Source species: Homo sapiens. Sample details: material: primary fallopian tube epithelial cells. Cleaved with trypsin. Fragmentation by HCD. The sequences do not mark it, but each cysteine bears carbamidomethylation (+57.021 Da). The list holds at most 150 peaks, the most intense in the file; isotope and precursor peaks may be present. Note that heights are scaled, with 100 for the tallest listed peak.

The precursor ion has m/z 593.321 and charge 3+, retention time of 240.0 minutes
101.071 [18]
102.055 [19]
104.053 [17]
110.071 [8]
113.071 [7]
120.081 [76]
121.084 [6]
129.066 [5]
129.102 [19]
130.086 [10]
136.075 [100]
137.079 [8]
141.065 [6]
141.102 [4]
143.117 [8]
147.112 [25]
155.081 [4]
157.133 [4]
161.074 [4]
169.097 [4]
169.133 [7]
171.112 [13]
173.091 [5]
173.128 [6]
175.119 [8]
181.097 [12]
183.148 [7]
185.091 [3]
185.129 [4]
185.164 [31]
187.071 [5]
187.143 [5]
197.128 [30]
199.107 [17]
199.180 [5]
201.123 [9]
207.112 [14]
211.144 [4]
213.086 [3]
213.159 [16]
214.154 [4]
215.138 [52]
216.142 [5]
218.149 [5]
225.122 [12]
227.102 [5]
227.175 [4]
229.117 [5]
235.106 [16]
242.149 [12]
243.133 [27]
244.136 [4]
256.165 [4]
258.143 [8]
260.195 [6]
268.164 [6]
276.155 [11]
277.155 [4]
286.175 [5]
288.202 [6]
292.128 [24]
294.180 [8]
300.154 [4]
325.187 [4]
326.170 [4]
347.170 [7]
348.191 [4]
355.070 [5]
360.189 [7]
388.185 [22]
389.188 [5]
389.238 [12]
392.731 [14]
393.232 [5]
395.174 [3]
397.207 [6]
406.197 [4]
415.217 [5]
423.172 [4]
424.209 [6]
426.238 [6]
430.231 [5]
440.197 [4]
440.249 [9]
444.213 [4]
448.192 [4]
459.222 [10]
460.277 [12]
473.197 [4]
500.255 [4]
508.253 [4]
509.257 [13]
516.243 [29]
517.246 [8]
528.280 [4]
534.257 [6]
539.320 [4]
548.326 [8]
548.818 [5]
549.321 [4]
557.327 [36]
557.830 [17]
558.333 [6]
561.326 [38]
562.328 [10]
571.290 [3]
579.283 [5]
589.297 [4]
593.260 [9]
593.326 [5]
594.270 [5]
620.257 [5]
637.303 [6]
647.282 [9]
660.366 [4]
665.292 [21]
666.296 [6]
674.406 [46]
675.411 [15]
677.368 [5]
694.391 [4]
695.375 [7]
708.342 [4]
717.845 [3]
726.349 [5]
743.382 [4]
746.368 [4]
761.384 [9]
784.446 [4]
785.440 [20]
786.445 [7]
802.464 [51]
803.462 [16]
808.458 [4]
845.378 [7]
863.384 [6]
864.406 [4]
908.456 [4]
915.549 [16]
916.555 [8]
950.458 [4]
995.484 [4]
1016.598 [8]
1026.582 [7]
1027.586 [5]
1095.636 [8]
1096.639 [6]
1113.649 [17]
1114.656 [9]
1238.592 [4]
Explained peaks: 101.071 -> immonium Q, 102.055 -> a1, 104.053 -> immonium M, 129.066 -> int(AG), 129.102 -> y1-H2O, 130.086 -> y1-NH3, 136.075 -> immonium Y, 137.079 -> immonium Y isotope, 147.112 -> y1, 155.081 -> int(TA-H2O), 157.133 -> int(AL-CO), 171.112 -> int(PT-CO), 173.091 -> int(TA), 181.097 -> int(PT-H2O), 185.129 -> int(AL), 199.107 -> int(PT), 207.112 -> int(YA-CO), 214.154 -> int(IQ-CO), 215.138 -> a2, 216.142 -> a2 isotope, 225.122 -> b2-H2O, 235.106 -> int(YA), 242.149 -> int(IQ), 243.133 -> b2, 244.136 -> b2 isotope, 258.143 -> y2-H2O, 268.164 -> int(ITA-H2O), 276.155 -> y2, 277.155 -> int(LY), 286.175 -> int(ITA), 292.128 -> int(YAG), 348.191 -> int(LYA), 388.185 -> b3-H2O, 389.188 -> b3-H2O isotope, 389.238 -> y3, 392.731 -> y7-H2O^2+, 393.232 -> y7-H2O^2+ isotope, 406.197 -> b3, 415.217 -> int(TALE), 423.172 -> int(YAGM), 440.249 -> int(PTIQ), 459.222 -> b4-H2O, 460.277 -> y4, 516.243 -> b5-H2O, 517.246 -> b5-H2O isotope, 534.257 -> b5, 548.326 -> y10-H2O^2+, 548.818 -> y10-NH3^2+, 549.321 -> y10-NH3^2+ isotope, 557.327 -> y10^2+, 557.830 -> y10^2+ isotope, 558.333 -> y10^2+ 2nd isotope, 561.326 -> y5, 562.328 -> y5 isotope, 637.303 -> a6, 647.282 -> b6-H2O, 665.292 -> b6, 666.296 -> b6 isotope, 674.406 -> y6, 675.411 -> y6 isotope, 785.440 -> y7-NH3, 786.445 -> y7-NH3 isotope, 802.464 -> y7, 803.462 -> y7 isotope, 845.378 -> b8-H2O, 915.549 -> y8, 916.555 -> y8 isotope, 1016.598 -> y9, 1095.636 -> y10-H2O, 1096.639 -> y10-H2O isotope, 1113.649 -> y10, 1114.656 -> y10 isotope
Candidate: ELYAGMPTIQITALEK
How sure: confident
Could also be: none
Mods: none
Molecular formula: C80H132N18O25S
Monoisotopic mass: 1776.9332 Da
Protein's organism: Homo sapiens
Precursor neutral mass: 1776.941 Da
Order taken from the database: E1-L2, A4-G5